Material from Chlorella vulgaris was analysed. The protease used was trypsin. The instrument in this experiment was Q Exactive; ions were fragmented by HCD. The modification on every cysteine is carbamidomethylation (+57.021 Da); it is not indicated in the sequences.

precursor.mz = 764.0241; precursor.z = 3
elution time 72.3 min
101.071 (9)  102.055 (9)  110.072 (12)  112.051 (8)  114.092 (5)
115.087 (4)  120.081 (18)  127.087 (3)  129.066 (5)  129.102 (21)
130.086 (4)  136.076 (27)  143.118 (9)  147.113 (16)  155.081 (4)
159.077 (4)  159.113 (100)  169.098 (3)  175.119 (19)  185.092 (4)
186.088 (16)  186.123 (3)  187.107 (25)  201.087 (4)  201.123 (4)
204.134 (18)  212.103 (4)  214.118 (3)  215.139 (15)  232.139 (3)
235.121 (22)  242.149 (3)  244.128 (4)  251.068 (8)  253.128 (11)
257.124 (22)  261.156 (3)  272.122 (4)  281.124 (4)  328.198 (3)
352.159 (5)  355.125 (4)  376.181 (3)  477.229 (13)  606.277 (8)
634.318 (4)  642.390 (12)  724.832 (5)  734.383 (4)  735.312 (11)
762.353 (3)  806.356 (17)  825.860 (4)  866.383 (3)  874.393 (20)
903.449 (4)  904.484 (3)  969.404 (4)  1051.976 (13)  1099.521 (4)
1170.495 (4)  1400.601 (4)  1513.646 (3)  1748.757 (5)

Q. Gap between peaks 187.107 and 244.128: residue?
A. Measured gap 57.021 versus residue mass 57.021: a match to glycine (G).

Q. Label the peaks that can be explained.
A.
147.113	y1
204.134	y2
376.181	y4
477.229	y5
606.277	y6
735.312	y7
806.356	y8
969.404	y9
1748.757	y16
187.107	b2
244.128	b3
129.102	y1-H2O
130.086	y1-NH3
186.123	y2-H2O
169.098	b2-H2O
159.113	a2
159.077	internal TG
186.088	internal GQ
201.087	internal AE
215.139	internal LT
257.124	internal GQA
101.071	imm Q
102.055	imm E
110.072	imm H
136.076	imm Y

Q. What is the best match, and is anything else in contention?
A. SVGQAVPHLTESDYAEETGDGK
Match confidence: 0.99
Also possible: none

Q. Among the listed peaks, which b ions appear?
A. b2 and b3.

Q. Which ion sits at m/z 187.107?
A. Ion: b2. m/z: 187.107. Corresponds to the first 2 residues (SV), charge 1+.